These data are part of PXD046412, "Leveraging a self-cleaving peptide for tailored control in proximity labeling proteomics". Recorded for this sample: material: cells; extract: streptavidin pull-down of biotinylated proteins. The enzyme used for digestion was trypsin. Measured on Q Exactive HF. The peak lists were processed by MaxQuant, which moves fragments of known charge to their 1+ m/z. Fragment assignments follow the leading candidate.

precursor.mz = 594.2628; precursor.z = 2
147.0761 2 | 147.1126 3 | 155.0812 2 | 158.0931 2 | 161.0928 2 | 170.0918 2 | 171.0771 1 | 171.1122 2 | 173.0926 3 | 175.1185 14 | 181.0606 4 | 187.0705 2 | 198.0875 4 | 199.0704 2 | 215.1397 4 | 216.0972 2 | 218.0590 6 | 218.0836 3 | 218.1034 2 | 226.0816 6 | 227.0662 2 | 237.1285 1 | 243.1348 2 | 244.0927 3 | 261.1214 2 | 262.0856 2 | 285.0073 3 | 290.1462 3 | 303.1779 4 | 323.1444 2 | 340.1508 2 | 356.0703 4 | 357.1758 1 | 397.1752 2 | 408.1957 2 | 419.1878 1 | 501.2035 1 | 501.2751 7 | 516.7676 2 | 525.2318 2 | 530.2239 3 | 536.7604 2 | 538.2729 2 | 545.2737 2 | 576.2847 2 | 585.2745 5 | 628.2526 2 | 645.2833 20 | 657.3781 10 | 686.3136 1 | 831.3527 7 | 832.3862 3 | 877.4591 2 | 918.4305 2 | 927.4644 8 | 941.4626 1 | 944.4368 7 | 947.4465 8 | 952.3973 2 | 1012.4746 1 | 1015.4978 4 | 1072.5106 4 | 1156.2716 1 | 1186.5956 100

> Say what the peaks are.
ion	m/z
y1-NH3	158.0931
y1	175.1185
a2	216.0972
b2-H2O	226.0816
b2-NH3	227.0662
b2	244.0927
y2	290.1462
y5^2+	323.1444
b3-NH3	340.1508
b3	357.1758
b4-NH3	397.1752
y3	419.1878
b5-H2O	525.2318
y4-H2O	530.2239
y5-NH3	628.2526
y5	645.2833
y7	831.3527
y8	944.4368

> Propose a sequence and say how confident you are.
1) QDLGEPEEDR 99%

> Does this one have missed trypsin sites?
There are none.